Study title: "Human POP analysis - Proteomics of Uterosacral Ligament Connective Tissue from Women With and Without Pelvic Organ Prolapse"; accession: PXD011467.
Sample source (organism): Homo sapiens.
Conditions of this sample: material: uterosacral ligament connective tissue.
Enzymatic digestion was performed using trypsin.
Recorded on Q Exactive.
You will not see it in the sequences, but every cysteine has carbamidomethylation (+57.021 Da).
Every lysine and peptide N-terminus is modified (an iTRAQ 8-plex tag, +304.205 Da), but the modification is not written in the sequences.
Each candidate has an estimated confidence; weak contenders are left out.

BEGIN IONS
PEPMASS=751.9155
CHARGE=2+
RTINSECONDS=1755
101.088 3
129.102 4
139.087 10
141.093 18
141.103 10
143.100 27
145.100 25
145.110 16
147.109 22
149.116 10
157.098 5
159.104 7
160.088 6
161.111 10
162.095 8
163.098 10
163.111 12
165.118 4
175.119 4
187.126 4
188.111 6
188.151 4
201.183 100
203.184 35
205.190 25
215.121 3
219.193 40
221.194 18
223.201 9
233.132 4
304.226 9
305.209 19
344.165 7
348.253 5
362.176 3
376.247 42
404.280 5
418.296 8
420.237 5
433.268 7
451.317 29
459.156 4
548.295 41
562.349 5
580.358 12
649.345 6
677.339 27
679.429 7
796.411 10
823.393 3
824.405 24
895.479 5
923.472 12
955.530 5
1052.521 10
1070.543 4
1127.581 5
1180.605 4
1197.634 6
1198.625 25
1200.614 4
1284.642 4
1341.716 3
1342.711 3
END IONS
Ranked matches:
1. AGDEFVEK | firm
Molecular formula: C53[13C]14H107N15[15N]2O21
Theoretical neutral mass: 1501.8238 Da
Bonds covered: 7 of 7
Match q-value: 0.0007
From protein: Hydroxyacyl-coenzyme A dehydrogenase, mitochondrial (HADH, Q16836)
Annotated peaks:
- 305.209: intact tag
- 348.253: a1
- 376.247: b1
- 433.268: b2
- 451.317: y1
- 548.295: b3
- 562.349: y2-H2O
- 580.358: y2
- 649.345: a4
- 677.339: b4
- 679.429: y3
- 796.411: a5
- 824.405: b5
- 895.479: a6
- 923.472: b6
- 955.530: y5
- 1052.521: b7
- 1127.581: y7